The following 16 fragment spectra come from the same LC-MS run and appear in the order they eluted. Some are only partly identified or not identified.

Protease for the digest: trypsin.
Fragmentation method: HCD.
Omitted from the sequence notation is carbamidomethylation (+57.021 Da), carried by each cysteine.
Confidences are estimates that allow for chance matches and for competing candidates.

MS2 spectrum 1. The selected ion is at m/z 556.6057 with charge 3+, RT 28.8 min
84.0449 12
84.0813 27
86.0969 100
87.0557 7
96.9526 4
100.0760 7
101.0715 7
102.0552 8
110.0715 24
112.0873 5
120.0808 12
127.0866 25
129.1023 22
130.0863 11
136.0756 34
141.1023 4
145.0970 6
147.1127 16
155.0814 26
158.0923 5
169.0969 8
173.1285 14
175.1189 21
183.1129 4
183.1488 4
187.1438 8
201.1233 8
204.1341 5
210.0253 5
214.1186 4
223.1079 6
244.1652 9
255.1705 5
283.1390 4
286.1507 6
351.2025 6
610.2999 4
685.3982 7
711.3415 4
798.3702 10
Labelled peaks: 147.1127 = y1 +K; 214.1186 = b2 +VN; 129.1023 = y1-H2O; 130.0863 = y1-NH3; 84.0449 = immonium E-H2O; 84.0813 = immonium K-NH3; 86.0969 = immonium L/I; 87.0557 = immonium N; 102.0552 = immonium E; 110.0715 = immonium H; 120.0808 = immonium F; 136.0756 = immonium Y
Best candidate: VNTSYNAEGHTFSLK (60%)

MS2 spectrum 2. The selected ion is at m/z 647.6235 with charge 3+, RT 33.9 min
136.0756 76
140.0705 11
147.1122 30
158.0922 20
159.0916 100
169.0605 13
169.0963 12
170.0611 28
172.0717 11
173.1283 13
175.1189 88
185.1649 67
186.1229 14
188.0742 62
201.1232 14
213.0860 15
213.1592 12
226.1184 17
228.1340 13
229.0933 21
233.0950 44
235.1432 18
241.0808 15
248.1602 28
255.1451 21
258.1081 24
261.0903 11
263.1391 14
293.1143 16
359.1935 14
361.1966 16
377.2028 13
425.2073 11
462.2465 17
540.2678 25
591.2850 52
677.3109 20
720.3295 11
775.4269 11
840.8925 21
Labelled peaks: 175.1189 = y1 +R; 361.1966 = y2 +W; 462.2465 = y3 +T; 591.2850 = y4 +E; 720.3295 = y5 +E; 677.3109 = y11(2+); 840.8925 = y15(2+); 261.0903 = b2 +ME; 158.0922 = y1-NH3; 233.0950 = a2; 229.0933 = int. GGN; 159.0916 = immonium W
Best candidate: MEGGNVGDTGFREETWR (90%)
PTMs: none; Theoretical neutral mass: 1939.8483 Da; Error: +0.2 ppm; Backbone bonds with an ion: 7 of 16; Stretches of unproven order: M1-E2, G3-V6, G7-R12

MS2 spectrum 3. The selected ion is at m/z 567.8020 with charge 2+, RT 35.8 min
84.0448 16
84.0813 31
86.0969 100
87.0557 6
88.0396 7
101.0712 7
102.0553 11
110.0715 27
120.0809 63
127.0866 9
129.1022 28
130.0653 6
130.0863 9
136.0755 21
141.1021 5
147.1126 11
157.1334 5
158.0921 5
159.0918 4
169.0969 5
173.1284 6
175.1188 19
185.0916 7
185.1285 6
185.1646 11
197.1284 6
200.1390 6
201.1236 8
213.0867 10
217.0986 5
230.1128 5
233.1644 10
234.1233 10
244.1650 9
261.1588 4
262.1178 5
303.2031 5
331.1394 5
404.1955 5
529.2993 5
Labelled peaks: 147.1126 = y1 +K; 244.1650 = y2 +P; 404.1955 = y3 +C; 262.1178 = b2 +NF; 129.1022 = y1-H2O; 130.0863 = y1-NH3; 331.1394 = b3-H2O; 87.0557 = a1; 234.1233 = a2; 157.1334 = int. IA-CO; 185.1285 = int. IA; 84.0813 = immonium K-NH3; 86.0969 = immonium L/I; 120.0809 = immonium F
Best candidate: NFSVIAVCPK (90%)
PTMs: only the fixed ones; Theoretical neutral mass: 1133.5903 Da; Error: -0.8 ppm; Backbone bonds with an ion: 4 of 9; Stretches of unproven order: N1-F2, S3-V7

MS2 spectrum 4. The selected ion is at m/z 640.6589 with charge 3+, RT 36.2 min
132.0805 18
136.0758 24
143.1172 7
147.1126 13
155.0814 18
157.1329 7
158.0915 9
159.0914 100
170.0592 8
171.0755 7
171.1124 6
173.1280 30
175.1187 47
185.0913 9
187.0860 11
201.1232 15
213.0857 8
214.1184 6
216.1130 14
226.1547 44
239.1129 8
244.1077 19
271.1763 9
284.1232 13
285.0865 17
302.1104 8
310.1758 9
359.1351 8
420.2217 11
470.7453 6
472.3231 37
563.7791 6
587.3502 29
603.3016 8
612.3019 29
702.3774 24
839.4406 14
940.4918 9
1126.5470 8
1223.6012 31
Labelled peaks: 175.1187 = y1 +R; 472.3231 = y4 +ALL; 587.3502 = y5 +D; 702.3774 = y6 +D; 839.4406 = y7 +H; 420.2217 = y7(2+); 940.4918 = y8 +T; 470.7453 = y8(2+); 1126.5470 = y10 +GE; 563.7791 = y10(2+); 1223.6012 = y11 +P; 612.3019 = y11(2+); 171.1124 = b2 +LG; 158.0915 = y1-NH3; 271.1763 = y2-NH3; 603.3016 = y11-H2O(2+); 143.1172 = a2; 155.0814 = int. PG; 185.0913 = int. DP-CO; 213.0857 = int. DP; 216.1130 = int. GW-CO; 226.1547 = int. PK; 239.1129 = int. TH; 244.1077 = int. GW; 284.1232 = int. PGE; 302.1104 = int. WD; 359.1351 = int. GWD; 159.0914 = immonium W
Best candidate: LGWDPKPGETHDDALLR (50%); alternatively IGWDPKPGETHDDALLR (50%)
These differ only by I and L, which have the same mass.

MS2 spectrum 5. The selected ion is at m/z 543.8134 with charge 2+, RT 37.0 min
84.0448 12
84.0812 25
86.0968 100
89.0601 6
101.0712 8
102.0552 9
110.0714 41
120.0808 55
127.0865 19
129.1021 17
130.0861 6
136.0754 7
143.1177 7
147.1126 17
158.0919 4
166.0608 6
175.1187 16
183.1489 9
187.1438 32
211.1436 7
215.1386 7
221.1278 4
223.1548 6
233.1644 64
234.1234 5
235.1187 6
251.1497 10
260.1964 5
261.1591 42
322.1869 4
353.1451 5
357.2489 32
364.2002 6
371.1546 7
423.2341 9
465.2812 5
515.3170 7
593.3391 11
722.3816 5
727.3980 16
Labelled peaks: 147.1126 = y1 +K; 260.1964 = y2 +L; 357.2489 = y3 +P; 515.3170 = y5 +GT; 727.3980 = y7 +PD; 364.2002 = y7(2+); 261.1591 = b2 +IF; 129.1021 = y1-H2O; 130.0861 = y1-NH3; 233.1644 = a2; 183.1489 = int. PL-CO; 211.1436 = int. PL; 371.1546 = int. PDGT; 84.0812 = immonium K-NH3; 86.0968 = immonium L/I; 120.0808 = immonium F
Best candidate: IFVPDGTPLK (99%)
PTMs: none; Theoretical neutral mass: 1085.6121 Da; Error: +0.1 ppm; Backbone bonds with an ion: 6 of 9; Stretches of unproven order: I1-F2, P4-D5, G6-T7

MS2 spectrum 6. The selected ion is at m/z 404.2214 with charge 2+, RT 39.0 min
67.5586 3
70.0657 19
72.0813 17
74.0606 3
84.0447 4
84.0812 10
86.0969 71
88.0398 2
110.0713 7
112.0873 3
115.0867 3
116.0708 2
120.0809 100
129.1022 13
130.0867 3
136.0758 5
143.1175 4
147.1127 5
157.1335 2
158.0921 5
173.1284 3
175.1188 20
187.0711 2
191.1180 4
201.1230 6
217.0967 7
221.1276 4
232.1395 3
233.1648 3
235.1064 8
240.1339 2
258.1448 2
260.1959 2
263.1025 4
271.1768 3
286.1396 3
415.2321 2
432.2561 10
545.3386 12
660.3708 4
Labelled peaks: 175.1188 = y1 +R; 432.2561 = y4 +GSL; 545.3386 = y5 +L; 660.3708 = y6 +D; 263.1025 = b2 +FD; 158.0921 = y1-NH3; 271.1768 = y2-NH3; 415.2321 = y4-NH3; 235.1064 = a2; 173.1284 = int. SL-CO; 201.1230 = int. SL; 240.1339 = int. LGS-H2O; 258.1448 = int. LGS; 286.1396 = int. DLG; 86.0969 = immonium L/I; 88.0398 = immonium D; 112.0873 = immonium R-NH3; 120.0809 = immonium F
Best candidate: FDLGSLR (95%)
PTMs: none; Theoretical neutral mass: 806.4287 Da; Error: -0.5 ppm; Backbone bonds with an ion: 4 of 6; Stretches of unproven order: G4-L6

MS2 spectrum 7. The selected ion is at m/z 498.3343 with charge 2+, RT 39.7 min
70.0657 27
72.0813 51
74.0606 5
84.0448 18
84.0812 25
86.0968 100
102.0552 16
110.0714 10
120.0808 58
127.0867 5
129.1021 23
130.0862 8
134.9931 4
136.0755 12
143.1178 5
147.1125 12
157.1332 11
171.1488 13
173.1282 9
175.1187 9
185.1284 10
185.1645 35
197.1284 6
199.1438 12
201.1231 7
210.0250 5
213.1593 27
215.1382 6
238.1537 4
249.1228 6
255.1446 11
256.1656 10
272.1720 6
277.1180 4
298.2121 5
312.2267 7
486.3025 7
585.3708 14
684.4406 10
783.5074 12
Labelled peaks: 175.1187 = y1 +R; 272.1720 = y2 +P; 486.3025 = y4 +IT; 585.3708 = y5 +V; 684.4406 = y6 +V; 783.5074 = y7 +V; 213.1593 = b2 +LV; 312.2267 = b3 +V; 255.1446 = y2-NH3; 185.1645 = a2; 171.1488 = int. VV-CO; 197.1284 = int. IT-H2O; 199.1438 = int. VV; 215.1382 = int. IT; 298.2121 = int. VVV; 70.0657 = immonium P; 72.0813 = immonium V; 74.0606 = immonium T; 86.0968 = immonium L/I
Best candidate: LVVVVITPR (99%)
PTMs: none; Theoretical neutral mass: 994.6539 Da; Error: +0.1 ppm; Backbone bonds with an ion: 6 of 8; Stretches of unproven order: L1-V2, I6-T7

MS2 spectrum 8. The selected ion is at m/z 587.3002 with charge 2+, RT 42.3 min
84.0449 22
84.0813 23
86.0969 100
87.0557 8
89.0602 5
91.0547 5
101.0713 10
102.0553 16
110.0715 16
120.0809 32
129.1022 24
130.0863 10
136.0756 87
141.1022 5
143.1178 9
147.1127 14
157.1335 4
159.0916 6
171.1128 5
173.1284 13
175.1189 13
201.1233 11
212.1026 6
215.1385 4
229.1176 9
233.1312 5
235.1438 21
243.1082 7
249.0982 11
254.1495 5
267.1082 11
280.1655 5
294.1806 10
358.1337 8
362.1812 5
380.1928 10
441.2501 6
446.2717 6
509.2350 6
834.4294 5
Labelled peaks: 147.1127 = y1 +K; 294.1806 = y2 +F; 441.2501 = y3 +F; 129.1022 = y1-H2O; 130.0863 = y1-NH3; 235.1438 = a2; 201.1233 = int. DL-CO; 229.1176 = int. DL; 243.1082 = int. NQ; 358.1337 = int. NQD; 84.0449 = immonium Q-NH3; 84.0813 = immonium K-NH3; 86.0969 = immonium L/I; 87.0557 = immonium N; 101.0713 = immonium Q; 120.0809 = immonium F; 136.0756 = immonium Y
Best candidate: VYNQDLFFK (90%)
PTMs: none; Theoretical neutral mass: 1172.5866 Da; Error: -0.6 ppm; Backbone bonds with an ion: 3 of 8; Stretches of unproven order: V1-L6

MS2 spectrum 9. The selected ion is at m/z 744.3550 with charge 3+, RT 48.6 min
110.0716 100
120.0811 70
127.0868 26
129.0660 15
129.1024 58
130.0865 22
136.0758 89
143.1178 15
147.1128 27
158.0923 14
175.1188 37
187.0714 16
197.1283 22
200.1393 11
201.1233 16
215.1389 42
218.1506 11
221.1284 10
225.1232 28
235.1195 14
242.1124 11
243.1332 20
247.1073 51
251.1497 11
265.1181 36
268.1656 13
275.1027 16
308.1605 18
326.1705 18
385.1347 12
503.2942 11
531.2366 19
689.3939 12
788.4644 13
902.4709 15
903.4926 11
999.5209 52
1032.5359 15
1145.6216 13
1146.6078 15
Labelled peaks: 175.1188 = y1 +R; 503.2942 = y5; 689.3939 = y7 +SV; 788.4644 = y8 +V; 903.4926 = y9 +D; 1032.5359 = y10 +E; 1145.6216 = y11 +L; 158.0923 = y1-NH3; 275.1027 = b2-H2O; 265.1181 = a2; 110.0716 = immonium H; 136.0758 = immonium Y
Best candidate: EYEGLGDGQHLEDVSVSLAGR (90%)
PTMs: none; Theoretical neutral mass: 2230.0502 Da; Error: -3.1 ppm; Backbone bonds with an ion: 7 of 20; Stretches of unproven order: E1-H10, S15-V16, S17-G20

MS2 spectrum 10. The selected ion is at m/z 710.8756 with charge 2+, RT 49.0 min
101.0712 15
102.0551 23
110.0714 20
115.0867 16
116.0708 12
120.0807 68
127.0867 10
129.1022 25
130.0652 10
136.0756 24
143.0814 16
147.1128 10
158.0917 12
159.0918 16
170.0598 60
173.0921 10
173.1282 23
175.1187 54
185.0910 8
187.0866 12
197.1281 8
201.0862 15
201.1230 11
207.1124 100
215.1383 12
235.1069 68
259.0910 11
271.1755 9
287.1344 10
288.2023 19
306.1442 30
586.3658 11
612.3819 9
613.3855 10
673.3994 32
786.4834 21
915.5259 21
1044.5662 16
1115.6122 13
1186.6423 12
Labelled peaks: 175.1187 = y1 +R; 288.2023 = y2 +L; 586.3658 = y5 +AQV; 673.3994 = y6 +S; 786.4834 = y7 +I; 915.5259 = y8 +E; 1044.5662 = y9 +E; 1115.6122 = y10 +A; 1186.6423 = y11 +A; 235.1069 = b2 +SF; 306.1442 = b3 +A; 158.0917 = y1-NH3; 271.1755 = y2-NH3; 207.1124 = a2; 115.0867 = int. AA-CO; 143.0814 = int. AA; 173.0921 = int. AE-CO; 173.1282 = int. IS-CO; 201.0862 = int. AE; 201.1230 = int. IS; 259.0910 = int. EE; 287.1344 = int. SAQ; 101.0712 = immonium Q; 102.0551 = immonium E; 120.0807 = immonium F
Best candidate: SFAAEEISAQVLR (99%)
PTMs: none; Theoretical neutral mass: 1419.7358 Da; Error: +0.6 ppm; Backbone bonds with an ion: 9 of 12; Stretches of unproven order: S1-F2, A9-V11

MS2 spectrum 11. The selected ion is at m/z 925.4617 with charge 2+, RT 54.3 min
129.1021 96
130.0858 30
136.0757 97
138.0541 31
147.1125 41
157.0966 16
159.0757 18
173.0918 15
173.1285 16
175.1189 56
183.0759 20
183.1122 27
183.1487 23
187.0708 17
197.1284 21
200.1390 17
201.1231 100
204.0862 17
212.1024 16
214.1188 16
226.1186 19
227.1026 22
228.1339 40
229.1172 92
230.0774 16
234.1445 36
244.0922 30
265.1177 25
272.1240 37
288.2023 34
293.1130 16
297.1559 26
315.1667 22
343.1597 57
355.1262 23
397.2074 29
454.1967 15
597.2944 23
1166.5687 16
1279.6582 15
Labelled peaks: 147.1125 = y1 +K; 234.1445 = y2 +S; 397.2074 = y3 +Y; 1166.5687 = y10; 1279.6582 = y11 +I; 229.1172 = b2 +VE; 129.1021 = y1-H2O; 130.0858 = y1-NH3; 454.1967 = b5-H2O; 201.1231 = a2; 244.0922 = int. ADG; 272.1240 = int. DGV; 343.1597 = int. IND; 136.0757 = immonium Y
Best candidate: VEADGVINDINLAEYSK (90%)
PTMs: none; Theoretical neutral mass: 1848.9105 Da; Error: -0.9 ppm; Backbone bonds with an ion: 6 of 16; Stretches of unproven order: V1-E2, A3-V6, N8-E14

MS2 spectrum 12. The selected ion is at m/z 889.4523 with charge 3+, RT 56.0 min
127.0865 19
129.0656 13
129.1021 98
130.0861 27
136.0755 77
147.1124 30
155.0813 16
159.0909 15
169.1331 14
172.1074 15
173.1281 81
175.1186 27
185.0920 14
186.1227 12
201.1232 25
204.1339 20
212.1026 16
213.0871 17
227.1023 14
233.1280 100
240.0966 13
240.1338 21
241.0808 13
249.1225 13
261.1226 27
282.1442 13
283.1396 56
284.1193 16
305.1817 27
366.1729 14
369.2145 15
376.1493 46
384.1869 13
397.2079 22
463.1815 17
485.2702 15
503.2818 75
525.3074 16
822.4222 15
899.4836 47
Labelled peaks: 147.1124 = y1 +K; 204.1339 = y2 +G; 305.1817 = y3 +T; 503.2818 = y5 +PT; 899.4836 = y9; 201.1232 = b2 +SL; 129.1021 = y1-H2O; 130.0861 = y1-NH3; 186.1227 = y2-H2O; 485.2702 = y5-H2O; 173.1281 = a2; 283.1396 = int. PGQ; 369.2145 = int. GLPT; 376.1493 = int. PYD; 384.1869 = int. PGQT; 397.2079 = int. PEGL; 463.1815 = int. PYDS; 136.0755 = immonium Y
Best candidate: SLPYDSPGQTFVAFEKPEGLPTTGK (90%)
PTMs: none; Theoretical neutral mass: 2665.3275 Da; Error: +2.8 ppm; Backbone bonds with an ion: 6 of 24; Stretches of unproven order: S1-L2, P3-K16, P17-L20, P21-T22

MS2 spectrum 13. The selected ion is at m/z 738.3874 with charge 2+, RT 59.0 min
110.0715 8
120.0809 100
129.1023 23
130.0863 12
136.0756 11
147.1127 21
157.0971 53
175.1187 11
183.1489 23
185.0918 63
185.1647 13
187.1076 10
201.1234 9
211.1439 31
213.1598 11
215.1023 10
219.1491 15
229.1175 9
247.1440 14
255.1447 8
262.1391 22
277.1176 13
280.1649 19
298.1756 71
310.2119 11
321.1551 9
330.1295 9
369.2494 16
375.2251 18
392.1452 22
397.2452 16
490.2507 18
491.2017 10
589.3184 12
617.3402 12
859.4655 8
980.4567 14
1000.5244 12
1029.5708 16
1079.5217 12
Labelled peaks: 147.1127 = y1 +K; 262.1391 = y2 +D; 375.2251 = y3 +L; 490.2507 = y4 +D; 589.3184 = y5 +V; 980.4567 = y8 +FED; 1079.5217 = y9 +V; 185.0918 = b2 +SP; 298.1756 = b3 +L; 397.2452 = b4 +V; 129.1023 = y1-H2O; 130.0863 = y1-NH3; 280.1649 = b3-H2O; 157.0971 = a2; 369.2494 = a4; 183.1489 = int. PL-CO; 185.1647 = int. LV-CO; 187.1076 = int. DV-CO; 201.1234 = int. DL-CO; 211.1439 = int. PL; 213.1598 = int. LV; 215.1023 = int. DV; 219.1491 = int. VF-CO; 229.1175 = int. DL; 247.1440 = int. VF; 277.1176 = int. FE; 310.2119 = int. PLV; 330.1295 = int. DVD; 392.1452 = int. FED; 120.0809 = immonium F
Best candidate: SPLVVFEDVDLDK (95%)
PTMs: none; Theoretical neutral mass: 1474.7555 Da; Error: +3.2 ppm; Backbone bonds with an ion: 9 of 12; Stretches of unproven order: S1-P2, F6-D8

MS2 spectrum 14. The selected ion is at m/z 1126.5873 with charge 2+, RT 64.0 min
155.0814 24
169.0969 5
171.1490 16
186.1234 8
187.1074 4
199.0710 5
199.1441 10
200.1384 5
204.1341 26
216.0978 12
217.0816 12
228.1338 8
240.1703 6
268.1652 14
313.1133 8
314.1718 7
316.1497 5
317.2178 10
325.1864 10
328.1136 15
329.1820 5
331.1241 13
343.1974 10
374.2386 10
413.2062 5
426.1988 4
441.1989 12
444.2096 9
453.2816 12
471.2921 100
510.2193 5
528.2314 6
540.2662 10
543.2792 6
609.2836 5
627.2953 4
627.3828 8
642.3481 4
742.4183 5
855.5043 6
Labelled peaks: 204.1341 = y2 +GK; 317.2178 = y3 +I; 374.2386 = y4 +G; 471.2921 = y5 +P; 627.3828 = y7 +GV; 742.4183 = y8 +D; 855.5043 = y9 +L; 199.1441 = b2 +VV; 314.1718 = b3 +D; 642.3481 = b6 +TNL; 186.1234 = y2-H2O; 187.1074 = y2-NH3; 171.1490 = a2; 155.0814 = int. PG; 199.0710 = int. DT-H2O; 200.1384 = int. NL-CO; 216.0978 = int. TN; 217.0816 = int. DT; 228.1338 = int. NL; 268.1652 = int. PGI; 313.1133 = int. DTN-H2O; 316.1497 = int. VDT; 325.1864 = int. PGIG; 328.1136 = int. PDD; 329.1820 = int. TNL; 331.1241 = int. DTN; 441.1989 = int. PDDL; 444.2096 = int. DTNL; 540.2662 = int. PDDLV
Best candidate: VVDTNLESPDDLVLDGVPGIGK (90%)
PTMs: none; Theoretical neutral mass: 2251.1584 Da; Error: +0.7 ppm; Backbone bonds with an ion: 10 of 21; Stretches of unproven order: T4-L6, E7-V13, G16-V17, G21-K22

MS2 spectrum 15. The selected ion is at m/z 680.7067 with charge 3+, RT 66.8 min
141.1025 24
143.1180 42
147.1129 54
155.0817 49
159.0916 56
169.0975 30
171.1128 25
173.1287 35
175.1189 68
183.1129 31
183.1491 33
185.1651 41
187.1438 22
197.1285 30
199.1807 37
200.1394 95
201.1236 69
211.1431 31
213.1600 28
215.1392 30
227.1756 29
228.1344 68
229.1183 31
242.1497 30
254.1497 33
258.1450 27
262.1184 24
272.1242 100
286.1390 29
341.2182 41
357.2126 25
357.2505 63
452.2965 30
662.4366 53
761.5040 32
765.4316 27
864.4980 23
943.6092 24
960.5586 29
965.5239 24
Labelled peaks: 147.1129 = y1 +K; 228.1344 = b2 +NI; 341.2182 = b3 +I; 200.1394 = a2
Best candidate: NIIIQQLDDAAGDVSGLAVK (60%)
Looks chimeric with: VGDILVFNFPLK (2+), giving 272.1242 = b3; 357.2505 = y3; 765.4316 = y6; 864.4980 = y7

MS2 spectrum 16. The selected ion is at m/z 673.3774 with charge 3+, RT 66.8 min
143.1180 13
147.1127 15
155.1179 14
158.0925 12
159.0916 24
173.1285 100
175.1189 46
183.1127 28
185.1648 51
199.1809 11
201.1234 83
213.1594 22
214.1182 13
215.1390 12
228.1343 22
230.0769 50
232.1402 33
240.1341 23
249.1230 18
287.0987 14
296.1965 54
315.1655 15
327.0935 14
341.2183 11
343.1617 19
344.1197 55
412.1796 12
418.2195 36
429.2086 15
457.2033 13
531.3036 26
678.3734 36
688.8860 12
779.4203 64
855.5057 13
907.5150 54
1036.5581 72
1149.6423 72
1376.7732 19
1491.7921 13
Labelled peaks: 175.1189 = y1 +R; 232.1402 = y2 +G; 418.2195 = y3 +W; 531.3036 = y4 +L; 678.3734 = y5 +F; 779.4203 = y6 +T; 907.5150 = y7 +K; 1036.5581 = y8 +E; 1149.6423 = y9 +I; 1376.7732 = y12 +GGI; 688.8860 = y12(2+); 1491.7921 = y13 +D; 201.1234 = b2 +LS; 158.0925 = y1-NH3; 183.1127 = b2-H2O; 296.1965 = b3-H2O; 173.1285 = a2; 185.1648 = int. LV-CO; 213.1594 = int. LV; 214.1182 = int. VN; 228.1343 = int. GGI; 230.0769 = int. ND; 249.1230 = int. TF; 287.0987 = int. NDG; 341.2183 = int. GGII; 343.1617 = int. DGGI; 344.1197 = int. NDGG; 159.0916 = immonium W
Best candidate: LSLVNDGGIIEKTFLWGR (99%)
PTMs: none; Theoretical neutral mass: 2017.0997 Da; Error: +5.3 ppm; Backbone bonds with an ion: 12 of 17; Stretches of unproven order: L1-S2, L3-N5, G7-I9